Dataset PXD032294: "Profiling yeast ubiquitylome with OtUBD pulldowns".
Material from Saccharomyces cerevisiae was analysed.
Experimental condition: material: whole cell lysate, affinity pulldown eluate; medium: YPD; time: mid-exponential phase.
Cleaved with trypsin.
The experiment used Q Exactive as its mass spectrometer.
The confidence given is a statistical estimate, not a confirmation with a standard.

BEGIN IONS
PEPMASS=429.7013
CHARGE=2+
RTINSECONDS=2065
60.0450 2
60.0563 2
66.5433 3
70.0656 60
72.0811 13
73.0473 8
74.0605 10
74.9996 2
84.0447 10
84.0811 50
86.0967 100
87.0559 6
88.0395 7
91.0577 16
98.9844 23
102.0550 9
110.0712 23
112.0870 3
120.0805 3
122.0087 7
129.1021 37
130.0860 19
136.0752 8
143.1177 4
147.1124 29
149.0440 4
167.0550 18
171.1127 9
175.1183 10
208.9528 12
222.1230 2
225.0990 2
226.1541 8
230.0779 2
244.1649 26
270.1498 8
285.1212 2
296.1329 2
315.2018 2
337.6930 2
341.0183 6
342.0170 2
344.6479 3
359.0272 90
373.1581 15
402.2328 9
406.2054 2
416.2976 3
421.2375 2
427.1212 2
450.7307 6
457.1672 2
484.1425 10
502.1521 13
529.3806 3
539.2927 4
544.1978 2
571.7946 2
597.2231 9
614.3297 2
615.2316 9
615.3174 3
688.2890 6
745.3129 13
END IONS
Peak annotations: y1 (147.1124), y2 (244.1649), y3 (315.2018), y4 (402.2328), y5 (539.2927), y5 2+ (270.1498), y6 (688.2890), y6 2+ (344.6479), y7 (745.3129), y7 2+ (373.1581), b2 (171.1127), b4 (457.1672), b5 (544.1978), b6 (615.2316), y1-H2O (129.1021), y1-NH3 (130.0860), y2-H2O (226.1541), b6-H2O (597.2231), a2 (143.1177), internal-HS (225.0990), internal-HSA (296.1329), imm. S (60.0450), imm. P (70.0656), imm. K-NH3 (84.0811), imm. L/I (86.0967), imm. H (110.0712)
Best candidate: LGC[+45.9877]HSAPK - 99%
Mods: methylthio (MMTS) blocking on C3 | Molecular formula: C35H59N11O10S2 | Calculated monoisotopic mass: 857.3888 Da | Mass error: -0.9 ppm | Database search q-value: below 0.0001 | From protein: Aspartate-semialdehyde dehydrogenase (HOM2, P13663) | Location: 289-296